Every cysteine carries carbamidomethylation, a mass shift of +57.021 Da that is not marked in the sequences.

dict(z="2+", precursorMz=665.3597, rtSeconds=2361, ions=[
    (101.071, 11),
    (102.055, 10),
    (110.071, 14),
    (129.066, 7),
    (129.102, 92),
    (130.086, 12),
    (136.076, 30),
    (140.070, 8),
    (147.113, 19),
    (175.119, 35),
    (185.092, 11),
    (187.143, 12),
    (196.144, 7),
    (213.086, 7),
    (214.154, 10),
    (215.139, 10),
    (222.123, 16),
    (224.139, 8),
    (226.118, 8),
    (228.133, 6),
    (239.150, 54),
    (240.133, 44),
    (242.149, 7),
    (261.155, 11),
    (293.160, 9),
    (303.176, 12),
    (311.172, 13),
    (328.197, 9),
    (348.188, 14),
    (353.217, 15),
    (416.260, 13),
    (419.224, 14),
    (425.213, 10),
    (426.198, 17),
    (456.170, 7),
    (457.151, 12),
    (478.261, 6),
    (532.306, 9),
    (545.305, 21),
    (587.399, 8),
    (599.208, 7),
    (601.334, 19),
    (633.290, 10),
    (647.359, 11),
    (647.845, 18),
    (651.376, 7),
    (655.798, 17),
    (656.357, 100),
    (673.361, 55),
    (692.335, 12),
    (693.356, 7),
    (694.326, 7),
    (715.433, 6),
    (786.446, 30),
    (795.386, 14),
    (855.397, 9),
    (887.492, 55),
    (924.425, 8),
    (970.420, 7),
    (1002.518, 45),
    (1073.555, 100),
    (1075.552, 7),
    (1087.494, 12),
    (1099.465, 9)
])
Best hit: QKADTIQELQR - 99%
Mods: none
Protein match: Polyamine-modulated factor 1-binding protein 1 (PMFBP1, Q8TBY8)
Protein positions: 516-526
Protein's organism: Homo sapiens
Neutral mass: 1328.705 Da
Residues whose order the peaks leave open: none
Peak identities: 175.119: y1 | 303.176: y2 | 416.260: y3 | 545.305: y4 | 673.361: y5 | 786.446: y6 | 887.492: y7 | 1002.518: y8 | 1073.555: y9 | 601.334: y10²⁺ | 328.197: b3 | 239.150: b2-H2O | 240.133: b2-NH3 | 311.172: b3-NH3 | 425.213: b4-H2O | 426.198: b4-NH3 | 101.071: a1 | 656.357: parent-H2O²⁺ | 187.143: TI-CO internal | 214.154: IQ-CO internal | 215.139: TI internal | 242.149: IQ internal | 102.055: imm. E

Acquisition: The biological source of the sample is Homo sapiens. Recorded for this sample: material: ejaculated spermatozoa. Digestion of the proteins employed trypsin. Fragmentation by HCD.